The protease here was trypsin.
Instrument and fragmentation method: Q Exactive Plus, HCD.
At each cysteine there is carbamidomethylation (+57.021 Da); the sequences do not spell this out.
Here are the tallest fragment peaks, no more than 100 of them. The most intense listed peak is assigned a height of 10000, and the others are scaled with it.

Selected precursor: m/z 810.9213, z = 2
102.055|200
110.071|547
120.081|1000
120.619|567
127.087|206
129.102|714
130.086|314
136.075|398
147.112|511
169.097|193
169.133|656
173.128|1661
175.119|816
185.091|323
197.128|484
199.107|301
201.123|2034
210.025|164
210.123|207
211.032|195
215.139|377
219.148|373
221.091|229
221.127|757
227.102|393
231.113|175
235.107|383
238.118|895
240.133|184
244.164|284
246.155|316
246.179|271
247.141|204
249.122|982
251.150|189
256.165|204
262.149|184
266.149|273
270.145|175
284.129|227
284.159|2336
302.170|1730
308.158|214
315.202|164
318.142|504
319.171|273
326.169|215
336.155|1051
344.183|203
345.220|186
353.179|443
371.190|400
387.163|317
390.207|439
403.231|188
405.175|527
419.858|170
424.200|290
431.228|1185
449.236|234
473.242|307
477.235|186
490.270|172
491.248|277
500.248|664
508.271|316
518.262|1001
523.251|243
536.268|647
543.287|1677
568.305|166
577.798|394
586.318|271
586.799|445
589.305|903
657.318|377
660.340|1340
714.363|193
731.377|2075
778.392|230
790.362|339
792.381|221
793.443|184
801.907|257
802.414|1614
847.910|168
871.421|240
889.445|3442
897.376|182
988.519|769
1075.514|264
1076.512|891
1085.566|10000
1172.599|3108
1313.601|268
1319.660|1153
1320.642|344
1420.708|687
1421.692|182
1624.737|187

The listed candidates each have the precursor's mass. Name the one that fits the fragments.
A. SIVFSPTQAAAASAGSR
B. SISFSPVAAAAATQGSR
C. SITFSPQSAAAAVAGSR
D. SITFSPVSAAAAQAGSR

Result: D, SITFSPVSAAAAQAGSR. b and y ions matched in the spectrum: 8 for A, 5 for B, 16 for C and 21 for D.

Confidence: 99%
Fragment ions:
| m/z | ion |
|---|---|
| 175.119 | y1 |
| 262.149 | y2 |
| 319.171 | y3 |
| 390.207 | y4 |
| 518.262 | y5 |
| 589.305 | y6 |
| 660.340 | y7 |
| 731.377 | y8 |
| 802.414 | y9 |
| 889.445 | y10 |
| 988.519 | y11 |
| 1085.566 | y12 |
| 543.287 | y12²⁺ |
| 1172.599 | y13 |
| 586.799 | y13²⁺ |
| 1319.660 | y14 |
| 1420.708 | y15 |
| 201.123 | b2 |
| 302.170 | b3 |
| 449.236 | b4 |
| 536.268 | b5 |
| 577.798 | y13-H2O²⁺ |
| 284.159 | b3-H2O |
| 431.228 | b4-H2O |
| 173.128 | a2 |
| 508.271 | a5 |
| 801.907 | parent-H2O²⁺ |
| 169.133 | PV-CO internal |
| 185.091 | SP internal |
| 197.128 | PV internal |
| 215.139 | IT internal |
| 221.127 | TF-CO internal |
| 231.113 | TF-H2O internal |
| 235.107 | FS internal |
| 249.122 | TF internal |
| 318.142 | TFS-H2O internal |
| 336.155 | TFS internal |
| 371.190 | SPVS internal |
| 120.081 | imm. F |